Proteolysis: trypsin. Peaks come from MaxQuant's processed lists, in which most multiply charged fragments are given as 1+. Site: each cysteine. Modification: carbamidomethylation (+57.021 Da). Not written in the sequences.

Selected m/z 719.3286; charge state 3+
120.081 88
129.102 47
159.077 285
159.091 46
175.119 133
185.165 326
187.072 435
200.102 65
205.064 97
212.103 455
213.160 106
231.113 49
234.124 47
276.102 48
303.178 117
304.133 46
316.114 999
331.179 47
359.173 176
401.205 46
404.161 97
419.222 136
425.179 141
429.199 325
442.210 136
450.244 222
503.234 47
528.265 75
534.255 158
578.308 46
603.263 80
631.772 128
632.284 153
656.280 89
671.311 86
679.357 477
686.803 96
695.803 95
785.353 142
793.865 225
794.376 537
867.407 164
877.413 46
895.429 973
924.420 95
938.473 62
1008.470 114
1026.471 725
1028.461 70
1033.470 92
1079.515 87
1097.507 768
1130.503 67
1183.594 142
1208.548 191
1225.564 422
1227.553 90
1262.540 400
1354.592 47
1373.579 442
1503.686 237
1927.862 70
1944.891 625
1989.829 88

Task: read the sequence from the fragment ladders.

With a charge of 3+, the precursor at m/z 719.3286 amounts to 2154.964 Da as a neutral molecule.

y ions read from the C-terminal end; the starting point is water plus a proton (19.018):
y1 175.119: +156.101 = R
y 303.178: +128.059 = possibly Q, or A + G (order not shown)
y 450.244: +147.066 = F
y 578.308: +128.064 = Q
y 679.357: +101.049 = T
y 794.376: +115.019 = D
y 895.429: +101.053 = T
y 1026.471: +131.042 = M
y 1097.507: +71.036 = A
y 1225.564: +128.057 = Q
MH+ - last y ion: 930.41 = a gap, left open

b ions, from the N-terminus, starting at a proton (1.007):
b 187.072: +186.065 = possibly W, or A + D, or E + G (order not shown)
b 316.114: +129.042 = E
b 429.199: +113.085 = L/I
b 528.265: +99.066 = V
b 1130.503: +602.238 = a gap, left open

Given the precursor mass, the b ion at 528.265 and the y ion at 1225.564 break bonds that are 403.15 apart: a gap, left open

Partial sequence: <gap 186.065>ELV<gap 403.15>QAMTDTQF<gap 128.059>R. Mass does not tell L from I, so L stands for either.

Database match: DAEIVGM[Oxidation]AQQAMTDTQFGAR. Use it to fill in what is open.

- DA: calculated 186.064, observed 186.065
- GM[Oxidation]AQ: calculated 403.153, observed 403.15
- GA: calculated 128.059, observed 128.059
The peptide's calculated mass is 2154.967 Da.

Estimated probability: 0.99
Fragment ions: 175.119 = y(1); 303.178 = y(3); 450.244 = y(4); 578.308 = y(5); 679.357 = y(6); 794.376 = y(7); 895.429 = y(8); 1026.471 = y(9); 1097.507 = y(10); 1225.564 = y(11); 187.072 = b(2); 316.114 = b(3); 429.199 = b(4); 528.265 = b(5); 1130.503 = b(11); 331.179 = y(6)-H2O++; 877.413 = y(8)-H2O; 1008.470 = y(9)-H2O; 1208.548 = y(11)-NH3; 785.353 = b(8)-H2O; 159.077 = a(2); 401.205 = a(4); 185.165 = internal IV-CO; 200.102 = internal AQ; 205.064 = internal GM[Oxidation]; 213.160 = internal IV; 276.102 = internal GM[Oxidation]A; 304.133 = internal VGM[Oxidation]; 404.161 = internal GM[Oxidation]AQ; 120.081 = Imm-F